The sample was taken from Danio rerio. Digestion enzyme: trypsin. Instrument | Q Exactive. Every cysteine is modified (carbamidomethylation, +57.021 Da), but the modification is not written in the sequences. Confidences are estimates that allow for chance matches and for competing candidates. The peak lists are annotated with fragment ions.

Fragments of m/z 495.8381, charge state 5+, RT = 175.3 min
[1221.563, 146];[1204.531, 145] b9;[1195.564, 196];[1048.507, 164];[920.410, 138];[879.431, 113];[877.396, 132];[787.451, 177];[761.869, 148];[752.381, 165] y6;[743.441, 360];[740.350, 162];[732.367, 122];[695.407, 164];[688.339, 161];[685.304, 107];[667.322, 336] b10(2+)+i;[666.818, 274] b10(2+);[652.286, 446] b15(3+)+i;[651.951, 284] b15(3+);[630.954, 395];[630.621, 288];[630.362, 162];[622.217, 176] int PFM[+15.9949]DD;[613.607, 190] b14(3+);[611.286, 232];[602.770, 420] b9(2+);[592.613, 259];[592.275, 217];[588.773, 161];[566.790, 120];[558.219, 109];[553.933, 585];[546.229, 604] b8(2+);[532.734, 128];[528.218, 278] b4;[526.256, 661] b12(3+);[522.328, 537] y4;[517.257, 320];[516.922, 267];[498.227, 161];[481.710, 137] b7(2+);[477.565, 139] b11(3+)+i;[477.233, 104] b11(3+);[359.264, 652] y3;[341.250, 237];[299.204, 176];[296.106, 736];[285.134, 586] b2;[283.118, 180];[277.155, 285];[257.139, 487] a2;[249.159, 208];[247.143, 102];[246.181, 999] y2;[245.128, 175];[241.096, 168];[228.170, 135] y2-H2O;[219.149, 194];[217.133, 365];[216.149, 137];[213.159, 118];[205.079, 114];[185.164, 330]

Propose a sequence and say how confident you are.
HFNEYRDELKPFM[+15.9949]DDYLVK (confidence 99%)

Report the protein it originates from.
Apolipoprotein A-Ib (apoa1b, A0A0R4IKF0), residues 127 to 145.

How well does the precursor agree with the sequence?
Computed m/z 495.8388, giving -1.4 ppm error.

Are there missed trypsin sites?
Count: 1. Location: after R6.

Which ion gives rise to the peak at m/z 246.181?
Assignment for m/z 246.181: y2, i.e. the last 2 residues (VK), charge 1+.